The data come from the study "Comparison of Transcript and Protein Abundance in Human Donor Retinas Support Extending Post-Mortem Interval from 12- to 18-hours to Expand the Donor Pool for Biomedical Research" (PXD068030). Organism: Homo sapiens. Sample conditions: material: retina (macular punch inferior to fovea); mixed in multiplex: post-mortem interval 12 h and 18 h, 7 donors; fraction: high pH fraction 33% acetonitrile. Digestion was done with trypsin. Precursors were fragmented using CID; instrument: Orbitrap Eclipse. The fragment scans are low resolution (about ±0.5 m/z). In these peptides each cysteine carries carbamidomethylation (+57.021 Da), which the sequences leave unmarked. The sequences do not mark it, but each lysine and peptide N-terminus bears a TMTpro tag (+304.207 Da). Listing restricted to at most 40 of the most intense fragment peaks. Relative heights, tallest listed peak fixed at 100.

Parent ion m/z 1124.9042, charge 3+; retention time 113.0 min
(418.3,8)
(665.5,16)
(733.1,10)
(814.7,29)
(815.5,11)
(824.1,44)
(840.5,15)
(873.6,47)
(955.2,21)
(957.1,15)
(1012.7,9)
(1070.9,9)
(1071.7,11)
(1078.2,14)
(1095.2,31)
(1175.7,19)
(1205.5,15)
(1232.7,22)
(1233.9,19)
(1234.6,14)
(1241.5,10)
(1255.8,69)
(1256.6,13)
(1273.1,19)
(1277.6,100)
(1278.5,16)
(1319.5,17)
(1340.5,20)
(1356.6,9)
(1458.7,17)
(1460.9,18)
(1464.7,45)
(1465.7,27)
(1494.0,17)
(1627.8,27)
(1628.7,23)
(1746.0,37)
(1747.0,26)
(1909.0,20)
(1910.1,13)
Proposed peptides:
1. IPIIVGDYGPMWVYPTSTFDCVVADPR, very likely
Formula: C150[13C]7H235N33[15N]2O43S2
Matched intensity: 60%
Bond coverage: 12 of 26
Organism: Homo sapiens
Precursor neutral mass: 3371.691 Da
Matched peaks:
418.3  b1
665.5  b10++
733.1  y13++
814.7  y14++
824.1  b12++
840.5  b5
873.6  b13++
955.2  b14++
957.1  y16++
1012.7  b7
1070.9  y18++
1175.7  b8
1232.7  b9
1233.9  b9 M+1
1458.7  b23++
1460.9  b11
1464.7  y13
1465.7  y13 M+1
1494.0  b24++
1627.8  y14
1628.7  y14 M+1
1746.0  b13
1747.0  b13 M+1
1909.0  b14
1910.1  b14 M+1